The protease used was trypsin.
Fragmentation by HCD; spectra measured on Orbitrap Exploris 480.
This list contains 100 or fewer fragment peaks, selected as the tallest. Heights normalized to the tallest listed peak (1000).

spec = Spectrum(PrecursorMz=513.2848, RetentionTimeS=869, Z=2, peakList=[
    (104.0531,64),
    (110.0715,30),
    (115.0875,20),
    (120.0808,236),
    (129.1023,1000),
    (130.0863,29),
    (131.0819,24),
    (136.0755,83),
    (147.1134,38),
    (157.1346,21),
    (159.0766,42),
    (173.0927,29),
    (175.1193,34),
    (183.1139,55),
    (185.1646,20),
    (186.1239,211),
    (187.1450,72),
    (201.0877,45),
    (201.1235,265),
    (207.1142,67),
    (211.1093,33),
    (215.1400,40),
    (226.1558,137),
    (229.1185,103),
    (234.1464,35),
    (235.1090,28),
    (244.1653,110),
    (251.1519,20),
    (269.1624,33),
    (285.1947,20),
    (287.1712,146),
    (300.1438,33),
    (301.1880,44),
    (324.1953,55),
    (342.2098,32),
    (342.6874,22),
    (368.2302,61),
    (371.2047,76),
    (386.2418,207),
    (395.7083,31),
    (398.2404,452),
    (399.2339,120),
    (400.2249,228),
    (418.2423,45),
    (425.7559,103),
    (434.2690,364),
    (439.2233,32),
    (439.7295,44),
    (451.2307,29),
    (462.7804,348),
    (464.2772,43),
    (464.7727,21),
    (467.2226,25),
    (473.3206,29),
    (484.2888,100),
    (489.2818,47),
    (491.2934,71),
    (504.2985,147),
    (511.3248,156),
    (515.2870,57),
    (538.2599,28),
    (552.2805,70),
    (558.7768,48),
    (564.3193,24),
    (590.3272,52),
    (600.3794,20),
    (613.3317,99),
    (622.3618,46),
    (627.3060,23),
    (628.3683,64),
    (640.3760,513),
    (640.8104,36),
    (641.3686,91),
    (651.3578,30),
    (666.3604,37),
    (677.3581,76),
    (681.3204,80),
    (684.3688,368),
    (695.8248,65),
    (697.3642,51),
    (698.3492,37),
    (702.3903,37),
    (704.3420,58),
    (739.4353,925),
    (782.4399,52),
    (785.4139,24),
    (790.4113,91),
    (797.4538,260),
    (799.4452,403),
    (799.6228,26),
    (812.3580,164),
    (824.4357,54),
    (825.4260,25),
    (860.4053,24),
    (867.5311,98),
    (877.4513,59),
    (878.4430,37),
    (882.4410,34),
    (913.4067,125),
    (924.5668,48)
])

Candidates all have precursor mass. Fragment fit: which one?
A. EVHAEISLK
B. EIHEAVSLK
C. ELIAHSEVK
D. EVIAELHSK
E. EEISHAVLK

Select D (EVIAELHSK). Matched b and y ions per candidate: 4 for A, 1 for B, 3 for C, 10 for D and 1 for E.

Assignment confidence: 0.99
Identified fragments:
  129.1023 y1-H2O+
  684.3688 y6+
  201.1235 a2+
  797.4538 y7+
  399.2339 y7++
  229.1185 b2+
  484.2888 y4+
  613.3317 y5+
  371.2047 y3+
  324.1953 b3-H2O+
  147.1134 y1+
  666.3604 y6-H2O+
  234.1464 y2+
  211.1093 b2-H2O+
  110.0715 imm(H)
  130.0863 y1-NH3+
  342.6874 y6++
Probably co-isolated: TGKVELPGPK (2+, m/z 513.30): b2+ 159.0766, y2+ 244.1653, b3+ 287.1712, y3+ 301.1880, b4+ 386.2418, y4+ 398.2404, y5+ 511.3248, b5+ 515.2870, b6+ 628.3683, y7+ 739.4353, b8+ 782.4399, y8+ 867.5311